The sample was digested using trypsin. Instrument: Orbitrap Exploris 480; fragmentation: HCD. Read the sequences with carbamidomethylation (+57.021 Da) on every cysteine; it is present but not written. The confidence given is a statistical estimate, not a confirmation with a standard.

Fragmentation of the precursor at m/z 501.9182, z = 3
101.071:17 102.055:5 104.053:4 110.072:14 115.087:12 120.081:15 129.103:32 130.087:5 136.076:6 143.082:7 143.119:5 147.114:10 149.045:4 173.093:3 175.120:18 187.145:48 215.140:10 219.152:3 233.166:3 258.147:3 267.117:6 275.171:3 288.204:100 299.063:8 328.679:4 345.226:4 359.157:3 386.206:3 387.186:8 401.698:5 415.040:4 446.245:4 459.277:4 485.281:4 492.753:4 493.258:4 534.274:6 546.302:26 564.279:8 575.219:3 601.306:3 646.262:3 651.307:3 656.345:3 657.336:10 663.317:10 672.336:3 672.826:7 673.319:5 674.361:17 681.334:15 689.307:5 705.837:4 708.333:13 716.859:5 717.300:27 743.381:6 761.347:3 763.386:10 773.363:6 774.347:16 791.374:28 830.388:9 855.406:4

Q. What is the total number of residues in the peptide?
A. Its length is 13 residues.

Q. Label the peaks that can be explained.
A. 101.071 is immonium Q, 102.055 is immonium E, 115.087 is a2, 143.082 is b2, 175.120 is y1, 328.679 is y6-H2O(2+), 345.226 is y3, 359.157 is b6(2+), 459.277 is y4, 546.302 is y5, 656.345 is y6-H2O, 657.336 is y6-NH3, 672.336 is y11-H2O(2+), 672.826 is y11-NH3(2+), 674.361 is y6, 681.334 is y11(2+), 689.307 is a6, 708.333 is y12-NH3(2+), 716.859 is y12(2+), 717.300 is b6, 830.388 is b7

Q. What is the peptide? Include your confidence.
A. AACREEIQSNAVR - confident, 99%

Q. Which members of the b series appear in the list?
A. b2, b6 and b7.